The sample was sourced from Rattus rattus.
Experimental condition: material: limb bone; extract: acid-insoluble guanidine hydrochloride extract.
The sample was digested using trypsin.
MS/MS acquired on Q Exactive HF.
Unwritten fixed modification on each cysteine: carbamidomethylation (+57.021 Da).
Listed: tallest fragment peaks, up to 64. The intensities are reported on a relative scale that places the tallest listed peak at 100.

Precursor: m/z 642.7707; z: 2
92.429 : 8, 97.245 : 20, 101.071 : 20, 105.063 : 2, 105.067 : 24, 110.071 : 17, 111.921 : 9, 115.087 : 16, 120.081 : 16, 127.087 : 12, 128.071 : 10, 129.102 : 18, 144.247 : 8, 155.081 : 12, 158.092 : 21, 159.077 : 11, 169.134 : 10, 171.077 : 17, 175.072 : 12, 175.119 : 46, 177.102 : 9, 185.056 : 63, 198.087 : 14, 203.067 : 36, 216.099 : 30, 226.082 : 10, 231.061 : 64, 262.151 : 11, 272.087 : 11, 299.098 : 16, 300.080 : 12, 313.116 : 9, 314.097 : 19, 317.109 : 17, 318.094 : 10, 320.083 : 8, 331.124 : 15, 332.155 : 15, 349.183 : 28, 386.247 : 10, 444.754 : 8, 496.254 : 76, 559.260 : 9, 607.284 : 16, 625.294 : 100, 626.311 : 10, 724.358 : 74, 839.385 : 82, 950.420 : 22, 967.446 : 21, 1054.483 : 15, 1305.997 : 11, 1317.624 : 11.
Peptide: DDSQDVEFSSR
Match confidence: firm
Runners-up: none found
Calculated monoisotopic mass: 1283.5266 Da | Error: +0.2 ppm | Explained intensity: 65% | Bond coverage: 9 of 10 | Observed mass: 1283.527 Da | Termini: one end was not made by the enzyme | Residues the ladder does not order: none
Assignments: immonium Q at 101.071; immonium F at 120.081; y1-NH3 at 158.092; internal-SS at 175.072; y1 at 175.119; internal-SQ-H2O at 198.087; a2 at 203.067; internal-SQ at 216.099; b2 at 231.061; y2 at 262.151; b3-H2O at 300.080; internal-DSQ-H2O at 313.116; b3 at 318.094; internal-DSQ at 331.124; y3-NH3 at 332.155; y3 at 349.183; y4 at 496.254; y5-H2O at 607.284; y5 at 625.294; y6 at 724.358; y7 at 839.385; y8-NH3 at 950.420; y8 at 967.446; y9 at 1054.483